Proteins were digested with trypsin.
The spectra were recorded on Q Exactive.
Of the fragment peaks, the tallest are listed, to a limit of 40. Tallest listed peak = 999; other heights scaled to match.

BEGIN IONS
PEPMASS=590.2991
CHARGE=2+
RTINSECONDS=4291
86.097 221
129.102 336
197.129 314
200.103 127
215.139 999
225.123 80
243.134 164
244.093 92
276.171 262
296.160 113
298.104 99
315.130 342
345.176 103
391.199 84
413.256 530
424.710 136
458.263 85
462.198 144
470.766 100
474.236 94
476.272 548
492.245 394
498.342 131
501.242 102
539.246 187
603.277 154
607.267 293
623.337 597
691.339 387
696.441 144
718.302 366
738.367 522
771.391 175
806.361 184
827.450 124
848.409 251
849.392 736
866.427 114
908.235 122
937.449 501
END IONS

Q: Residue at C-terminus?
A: Leucine or isoleucine, symbol L/I.

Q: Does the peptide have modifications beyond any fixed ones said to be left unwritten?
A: No, none to report.

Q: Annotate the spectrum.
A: 215.139 is a2, 849.392 is y7-NH3, 623.337 is y5, 476.272 is y4, 738.367 is y6, 492.245 is internal DFKT, 315.130 is internal AQD, 276.171 is internal FK, 848.409 is y7-H2O, 86.097 is Imm-L/I, 539.246 is b5-H2O, 243.134 is b2, 462.198 is internal AQDF, 424.710 is y7-H2O^2+, 200.103 is internal AQ, 866.427 is y7, 296.160 is b3-H2O, 345.176 is internal KTD, 244.093 is internal QD, 458.263 is y4-H2O, 391.199 is internal DFK, 225.123 is b2-H2O

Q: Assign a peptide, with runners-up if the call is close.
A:
- EIAQDFKTDL (prob. 99%)

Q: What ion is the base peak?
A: The peak at m/z 215.139 is assigned to a2, which represents the first 2 residues (EI), charge 1+, minus CO.

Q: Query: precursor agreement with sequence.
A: Referenced to the computed m/z of 590.2982, the error is +1.5 ppm.

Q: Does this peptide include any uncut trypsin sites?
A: 1 skipped, after K7.

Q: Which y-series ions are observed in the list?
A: y4, y5, y6 and y7.